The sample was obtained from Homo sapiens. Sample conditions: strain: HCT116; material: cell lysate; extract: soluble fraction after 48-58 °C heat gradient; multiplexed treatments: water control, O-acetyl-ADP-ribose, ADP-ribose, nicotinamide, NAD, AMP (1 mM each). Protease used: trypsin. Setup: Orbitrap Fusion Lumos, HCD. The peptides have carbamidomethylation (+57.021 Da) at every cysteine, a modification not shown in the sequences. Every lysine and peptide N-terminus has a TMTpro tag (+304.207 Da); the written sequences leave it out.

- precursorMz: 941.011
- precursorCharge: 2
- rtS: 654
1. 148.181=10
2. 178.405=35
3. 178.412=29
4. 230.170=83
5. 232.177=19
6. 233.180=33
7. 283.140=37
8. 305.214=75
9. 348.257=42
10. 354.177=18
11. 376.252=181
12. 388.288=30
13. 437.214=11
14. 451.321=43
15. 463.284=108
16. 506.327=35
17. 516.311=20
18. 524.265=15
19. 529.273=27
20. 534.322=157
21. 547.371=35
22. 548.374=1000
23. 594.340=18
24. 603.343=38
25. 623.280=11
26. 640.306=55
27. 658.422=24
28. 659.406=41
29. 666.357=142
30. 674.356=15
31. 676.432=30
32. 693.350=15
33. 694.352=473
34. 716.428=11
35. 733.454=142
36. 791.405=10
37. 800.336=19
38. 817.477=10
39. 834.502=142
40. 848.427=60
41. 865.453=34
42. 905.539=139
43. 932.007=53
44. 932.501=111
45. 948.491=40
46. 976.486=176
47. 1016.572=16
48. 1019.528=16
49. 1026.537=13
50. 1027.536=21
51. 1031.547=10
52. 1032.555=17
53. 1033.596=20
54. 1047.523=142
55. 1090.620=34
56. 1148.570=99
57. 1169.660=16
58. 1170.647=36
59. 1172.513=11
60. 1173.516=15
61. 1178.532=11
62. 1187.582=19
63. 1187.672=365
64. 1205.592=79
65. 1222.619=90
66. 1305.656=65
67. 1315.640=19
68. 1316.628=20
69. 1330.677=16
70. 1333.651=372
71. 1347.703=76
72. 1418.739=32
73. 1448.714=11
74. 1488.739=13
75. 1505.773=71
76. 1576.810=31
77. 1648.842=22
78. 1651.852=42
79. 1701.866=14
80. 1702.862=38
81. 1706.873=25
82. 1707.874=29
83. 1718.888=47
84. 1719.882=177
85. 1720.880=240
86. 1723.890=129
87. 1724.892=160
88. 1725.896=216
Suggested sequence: ASACPGQATGQPK, secure
Chemical formula: C67[13C]14H135N19[15N]4O25S
Calculated mass: 1880.0071 Da
Bond coverage: 12 of 12
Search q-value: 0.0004
What each peak is: 283.140 [PGQ internal], 305.214 [tag ion], 348.257 [a1], 354.177 [PGQA internal], 376.252 [b1], 451.321 [y1], 463.284 [b2], 506.327 [a3], 516.311 [b3-H2O], 534.322 [b3], 548.374 [y2], 594.340 [y9++], 658.422 [y3-H2O], 659.406 [y3-NH3], 666.357 [a4], 674.356 [y10++], 676.432 [y3], 694.352 [b4], 716.428 [y4-NH3], 733.454 [y4], 791.405 [b5], 817.477 [y5-NH3], 834.502 [y5], 848.427 [b6], 905.539 [y6], 932.007 [precursor-H2O++], 932.501 [precursor-NH3++], 948.491 [a7], 976.486 [b7], 1016.572 [y7-NH3], 1019.528 [a8], 1033.596 [y7], 1047.523 [b8], 1090.620 [y8], 1148.570 [b9], 1169.660 [y9-H2O], 1170.647 [y9-NH3], 1187.582 [b10-H2O], 1187.672 [y9], 1205.592 [b10], 1305.656 [a11], 1315.640 [b11-H2O], 1316.628 [b11-NH3], 1330.677 [y10-NH3], 1333.651 [b11], 1347.703 [y10], 1418.739 [y11], 1488.739 [y12-NH3], 1505.773 [y12]